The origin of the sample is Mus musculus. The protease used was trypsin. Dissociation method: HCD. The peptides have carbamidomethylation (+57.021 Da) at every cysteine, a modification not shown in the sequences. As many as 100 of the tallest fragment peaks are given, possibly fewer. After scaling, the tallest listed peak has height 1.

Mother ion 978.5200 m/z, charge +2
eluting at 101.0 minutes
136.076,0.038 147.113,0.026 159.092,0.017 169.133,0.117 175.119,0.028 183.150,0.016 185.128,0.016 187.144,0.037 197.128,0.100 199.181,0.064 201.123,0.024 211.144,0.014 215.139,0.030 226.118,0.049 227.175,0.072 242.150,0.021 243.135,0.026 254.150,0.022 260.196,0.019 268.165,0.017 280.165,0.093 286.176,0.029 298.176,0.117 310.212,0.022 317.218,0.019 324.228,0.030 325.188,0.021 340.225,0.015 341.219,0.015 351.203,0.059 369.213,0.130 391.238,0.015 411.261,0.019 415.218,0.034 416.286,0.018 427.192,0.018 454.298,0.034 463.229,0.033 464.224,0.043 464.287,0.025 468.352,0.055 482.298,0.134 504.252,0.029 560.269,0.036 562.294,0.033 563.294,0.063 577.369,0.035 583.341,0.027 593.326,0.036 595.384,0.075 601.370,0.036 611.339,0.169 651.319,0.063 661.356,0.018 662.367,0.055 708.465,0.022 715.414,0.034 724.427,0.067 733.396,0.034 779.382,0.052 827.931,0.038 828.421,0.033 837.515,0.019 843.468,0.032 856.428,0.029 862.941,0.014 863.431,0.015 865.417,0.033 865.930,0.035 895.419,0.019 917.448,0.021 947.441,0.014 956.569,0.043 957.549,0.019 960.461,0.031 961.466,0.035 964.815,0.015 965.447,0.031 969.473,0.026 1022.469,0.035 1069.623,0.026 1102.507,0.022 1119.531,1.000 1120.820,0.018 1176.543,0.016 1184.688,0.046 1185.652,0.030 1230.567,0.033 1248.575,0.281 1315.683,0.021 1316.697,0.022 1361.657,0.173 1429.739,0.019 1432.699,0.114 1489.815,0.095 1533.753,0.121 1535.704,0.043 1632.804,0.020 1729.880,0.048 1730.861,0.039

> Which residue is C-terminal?
Arginine, written R.

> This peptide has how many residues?
19 residues in total.

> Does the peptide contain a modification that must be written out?
No.

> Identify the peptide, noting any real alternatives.
LLPVTALEPGWQFGSAGGR 0.99

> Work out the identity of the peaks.
immonium W	159.09
int PV-CO	169.13
y1	175.12
int LP-CO	183.15
int AL	185.13
int PV	197.13
a2	199.18
int VT	201.12
int LP	211.14
int LE-CO	215.14
b2	227.18
int LE	243.14
int TAL-H2O	268.17
int PVT-H2O	280.17
int TAL	286.18
int PVT	298.18
int LPV	310.21
b3	324.23
int PVTA	369.21
int LPVT	411.26
int TALE	415.22
int PVTAL	482.30
y6	504.25
y11^2	560.27
b6-H2O	577.37
b6	595.38
int PVTALE	611.34
y7	651.32
b7	708.47
y8	779.38
b8	837.52
y17-H2O^2	856.43
y9-H2O	947.44
y9	965.45
y10	1022.47
y11-NH3	1102.51
y11	1119.53
y12-H2O	1230.57
y12	1248.58
y13	1361.66
y14	1432.70
y15	1533.75
y16	1632.80
y17	1729.88